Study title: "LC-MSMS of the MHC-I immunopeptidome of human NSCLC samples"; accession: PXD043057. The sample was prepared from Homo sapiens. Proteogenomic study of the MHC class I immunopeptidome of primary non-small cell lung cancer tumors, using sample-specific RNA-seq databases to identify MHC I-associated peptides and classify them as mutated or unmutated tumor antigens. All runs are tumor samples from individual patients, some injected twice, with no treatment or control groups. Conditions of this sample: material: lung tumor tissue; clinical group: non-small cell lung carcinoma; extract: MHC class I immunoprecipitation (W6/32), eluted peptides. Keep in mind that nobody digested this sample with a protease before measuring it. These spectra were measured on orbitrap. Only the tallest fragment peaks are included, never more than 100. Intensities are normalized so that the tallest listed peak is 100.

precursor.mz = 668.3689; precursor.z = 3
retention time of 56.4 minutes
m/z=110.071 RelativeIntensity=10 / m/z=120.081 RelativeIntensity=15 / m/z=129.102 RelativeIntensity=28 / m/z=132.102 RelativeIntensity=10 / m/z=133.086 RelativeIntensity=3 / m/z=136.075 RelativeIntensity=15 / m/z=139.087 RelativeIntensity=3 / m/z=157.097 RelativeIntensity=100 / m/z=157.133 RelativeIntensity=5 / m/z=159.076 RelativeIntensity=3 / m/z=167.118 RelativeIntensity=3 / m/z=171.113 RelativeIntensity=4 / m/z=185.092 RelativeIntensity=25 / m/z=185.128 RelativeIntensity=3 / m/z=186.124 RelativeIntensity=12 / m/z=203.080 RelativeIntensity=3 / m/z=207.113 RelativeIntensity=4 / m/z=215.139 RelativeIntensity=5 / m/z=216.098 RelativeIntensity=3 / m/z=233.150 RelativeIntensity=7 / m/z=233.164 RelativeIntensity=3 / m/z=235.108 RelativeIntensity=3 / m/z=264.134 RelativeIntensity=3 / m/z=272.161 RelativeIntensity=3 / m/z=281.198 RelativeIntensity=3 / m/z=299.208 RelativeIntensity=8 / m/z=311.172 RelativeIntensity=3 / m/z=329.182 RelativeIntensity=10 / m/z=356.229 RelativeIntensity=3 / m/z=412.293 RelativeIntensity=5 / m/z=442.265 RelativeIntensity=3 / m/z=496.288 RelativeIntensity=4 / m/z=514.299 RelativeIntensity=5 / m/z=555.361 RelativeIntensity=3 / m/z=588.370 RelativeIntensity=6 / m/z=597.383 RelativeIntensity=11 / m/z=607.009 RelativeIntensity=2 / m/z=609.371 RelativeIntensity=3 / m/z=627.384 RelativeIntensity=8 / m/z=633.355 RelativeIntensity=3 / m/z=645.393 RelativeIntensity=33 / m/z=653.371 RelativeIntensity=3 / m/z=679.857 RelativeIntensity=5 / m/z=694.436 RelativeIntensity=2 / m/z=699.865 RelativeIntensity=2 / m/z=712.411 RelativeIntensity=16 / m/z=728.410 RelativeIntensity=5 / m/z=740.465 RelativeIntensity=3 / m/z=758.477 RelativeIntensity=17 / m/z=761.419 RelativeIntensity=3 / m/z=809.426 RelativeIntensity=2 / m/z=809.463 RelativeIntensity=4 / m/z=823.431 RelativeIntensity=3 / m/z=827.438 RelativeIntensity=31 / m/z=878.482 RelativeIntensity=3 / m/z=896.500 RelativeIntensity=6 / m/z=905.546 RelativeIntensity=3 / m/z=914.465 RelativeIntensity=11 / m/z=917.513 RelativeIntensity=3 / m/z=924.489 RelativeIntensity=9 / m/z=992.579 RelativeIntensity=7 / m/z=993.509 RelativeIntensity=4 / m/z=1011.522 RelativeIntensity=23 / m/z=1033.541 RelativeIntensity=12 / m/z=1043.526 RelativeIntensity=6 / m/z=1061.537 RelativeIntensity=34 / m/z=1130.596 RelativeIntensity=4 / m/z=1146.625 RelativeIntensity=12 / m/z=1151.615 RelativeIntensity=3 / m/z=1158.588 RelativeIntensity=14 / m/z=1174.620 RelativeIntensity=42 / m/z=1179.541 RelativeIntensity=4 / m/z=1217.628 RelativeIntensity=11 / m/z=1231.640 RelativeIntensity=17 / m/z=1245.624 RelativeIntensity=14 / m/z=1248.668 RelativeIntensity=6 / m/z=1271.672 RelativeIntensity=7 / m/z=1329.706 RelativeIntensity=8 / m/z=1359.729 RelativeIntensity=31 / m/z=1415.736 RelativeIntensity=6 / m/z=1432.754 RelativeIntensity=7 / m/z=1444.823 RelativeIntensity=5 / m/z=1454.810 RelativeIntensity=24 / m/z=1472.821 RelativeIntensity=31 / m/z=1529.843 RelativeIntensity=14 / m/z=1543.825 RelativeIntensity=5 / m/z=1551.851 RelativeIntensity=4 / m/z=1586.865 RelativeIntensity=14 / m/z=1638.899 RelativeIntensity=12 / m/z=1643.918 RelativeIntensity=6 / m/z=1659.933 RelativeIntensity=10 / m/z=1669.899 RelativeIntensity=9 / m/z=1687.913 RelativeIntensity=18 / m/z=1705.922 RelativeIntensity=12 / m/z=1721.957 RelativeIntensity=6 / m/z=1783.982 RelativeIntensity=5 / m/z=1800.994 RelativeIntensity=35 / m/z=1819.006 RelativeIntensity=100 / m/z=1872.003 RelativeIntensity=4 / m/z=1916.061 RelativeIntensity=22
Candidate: SPPSRKKDDSFLGKLGGTL [0.99]
Chemical formula: C88H147N25O28
Calculated monoisotopic mass: 2002.0847 Da
Error: +0.1 ppm
Explained intensity: 52%
Backbone bonds with an ion: 13 of 18
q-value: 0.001
Stretches of unproven order: S4-K6, K7-D8, L15-G17
Assigned peaks:
120.081 Imm-F
132.102 y1
157.097 a2
159.076 int GT
171.113 int LG
185.092 b2
186.124 int GK
207.113 int SF-CO
215.139 y2-H2O
216.098 int GGT
233.150 y2
235.108 int SF
264.134 b3-H2O
272.161 y3-H2O
299.208 int LGK
329.182 y4-H2O
356.229 int GKLG
412.293 int LGKL
442.265 y5-H2O
588.370 y6
597.383 int PSRKK
607.009 y17+++
627.384 y7-H2O
645.393 y7
653.371 b6
679.857 b12++
694.436 int PPSRKK
712.411 int PSRKKD
740.465 y8-H2O
758.477 y8
878.482 b8-H2O
896.500 b8
905.546 y9
992.579 y10
993.509 b9-H2O
1011.522 b9
1217.628 a11
1245.624 b11
1415.736 b13
1543.825 b14
1638.899 b15-H2O
1721.957 y16
1800.994 y17-H2O
1819.006 y17
1872.003 b18
1916.061 y18